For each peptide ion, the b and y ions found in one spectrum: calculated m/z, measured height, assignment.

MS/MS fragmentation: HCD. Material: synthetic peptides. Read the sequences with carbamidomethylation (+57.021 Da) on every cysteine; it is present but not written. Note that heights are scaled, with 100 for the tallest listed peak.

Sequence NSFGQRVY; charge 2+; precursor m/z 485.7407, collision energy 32
182.081 : 9 "y(1)"
202.082 : 22 "b(2)"
349.151 : 6 "b(3)"
437.251 : 8 "y(3)"
565.309 : 13 "y(4)"
622.331 : 100 "y(5)"
690.332 : 6 "b(6)"
769.399 : 69 "y(6)"
856.431 : 12 "y(7)"

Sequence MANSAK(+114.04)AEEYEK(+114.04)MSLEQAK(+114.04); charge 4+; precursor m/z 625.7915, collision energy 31
131.081 : 2 "y(1)(2+)"
203.085 : 56 "b(2)"
261.156 : 100 "y(1)"
317.128 : 16 "b(3)"
332.193 : 77 "y(2)"
359.171 : 5 "b(6)(2+)"
404.160 : 12 "b(4)"
460.251 : 11 "y(3)"
475.197 : 11 "b(5)"
581.798 : 7 "y(8)(2+)"
589.294 : 26 "y(4)"
646.319 : 4 "y(9)(2+)"
702.378 : 14 "y(5)"
717.335 : 19 "b(6)"
727.851 : 31 "y(10)(2+)"
789.410 : 29 "y(6)"
790.854 : 9 "b(12)(2+)"
856.374 : 5 "b(13)(2+)"
892.412 : 8 "y(13)(2+)"
920.451 : 19 "y(7)"
956.432 : 8 "b(15)(2+)"
1013.481 : 8 "y(14)(2+)"
1046.457 : 10 "b(9)"

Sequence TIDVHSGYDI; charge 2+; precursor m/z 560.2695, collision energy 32
132.102 : 43 "y(1)"
215.139 : 37 "b(2)"
247.129 : 28 "y(2)"
330.166 : 14 "b(3)"
554.246 : 4 "y(5)"
566.293 : 14 "b(5)"
653.325 : 9 "b(6)"
691.305 : 38 "y(6)"
710.347 : 10 "b(7)"
790.373 : 16 "y(7)"
873.410 : 8 "b(8)"
905.400 : 100 "y(8)"
988.437 : 39 "b(9)"
1018.484 : 6 "y(9)"

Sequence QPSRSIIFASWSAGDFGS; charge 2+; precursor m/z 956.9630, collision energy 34
163.071 : 19 "y(2)"
226.119 : 48 "b(2)"
310.140 : 58 "y(3)"
553.225 : 27 "y(6)"
669.368 : 40 "b(6)"
680.854 : 21 "b(12)(2+)"
782.452 : 98 "b(7)"
929.520 : 75 "b(8)"
1000.557 : 100 "b(9)"
1087.589 : 92 "b(10)"
1273.669 : 52 "b(11)"
1360.701 : 42 "b(12)"
1431.738 : 27 "b(13)"
1603.786 : 50 "b(15)"

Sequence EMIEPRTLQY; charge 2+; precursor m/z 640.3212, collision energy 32
182.081 : 12 "y(1)"
261.090 : 28 "b(2)"
310.140 : 3 "y(2)"
374.174 : 5 "b(3)"
389.216 : 1 "y(6)(2+)"
680.373 : 2 "y(5)"
777.425 : 100 "y(6)"
857.419 : 2 "b(7)"
906.468 : 30 "y(7)"
970.503 : 5 "b(8)"
1019.552 : 30 "y(8)"
1098.561 : 4 "b(9)"

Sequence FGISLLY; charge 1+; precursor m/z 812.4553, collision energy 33
182.081 : 14 "y(1)"
205.097 : 30 "b(2)"
295.165 : 53 "y(2)"
318.181 : 39 "b(3)"
405.213 : 100 "b(4)"
518.297 : 60 "b(5)"
631.381 : 16 "b(6)"

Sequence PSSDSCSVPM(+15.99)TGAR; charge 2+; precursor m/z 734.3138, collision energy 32
175.119 : 5 "y(1)"
185.092 : 20 "b(2)"
246.156 : 1 "y(2)"
272.124 : 6 "b(3)"
303.178 : 7 "y(3)"
387.151 : 33 "b(4)"
404.225 : 7 "y(4)"
474.183 : 9 "b(5)"
551.261 : 3 "y(5)"
634.214 : 6 "b(6)"
642.271 : 2 "y(12)(2+)"
648.313 : 100 "y(6)"
721.246 : 6 "b(7)"
747.382 : 11 "y(7)"
820.314 : 9 "b(8)"
834.414 : 22 "y(8)"
994.444 : 13 "y(9)"
1081.476 : 15 "y(10)"
1196.503 : 7 "y(11)"
1283.536 : 13 "y(12)"
1370.568 : 11 "y(13)"

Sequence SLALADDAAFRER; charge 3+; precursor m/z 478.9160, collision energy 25
175.119 : 2 "y(1)"
201.123 : 14 "b(2)"
272.160 : 7 "b(3)"
375.206 : 5 "y(6)(2+)"
432.720 : 5 "y(7)(2+)"
490.233 : 5 "y(8)(2+)"
525.752 : 25 "y(9)(2+)"
582.294 : 28 "y(10)(2+)"
617.812 : 100 "y(11)(2+)"

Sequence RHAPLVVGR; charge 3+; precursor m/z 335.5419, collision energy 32
147.587 : 10 "b(2)(2+)"
175.119 : 43 "y(1)"
183.106 : 12 "b(3)(2+)"
231.632 : 12 "b(4)(2+)"
232.140 : 22 "y(2)"
288.174 : 2 "b(5)(2+)"
294.167 : 34 "b(2)"
320.711 : 3 "y(6)(2+)"
331.209 : 61 "y(3)"
365.204 : 100 "b(3)"
415.753 : 5 "b(8)(2+)"
430.277 : 72 "y(4)"
462.257 : 3 "b(4)"
543.361 : 30 "y(5)"
575.341 : 22 "b(5)"
640.414 : 11 "y(6)"
674.410 : 3 "b(6)"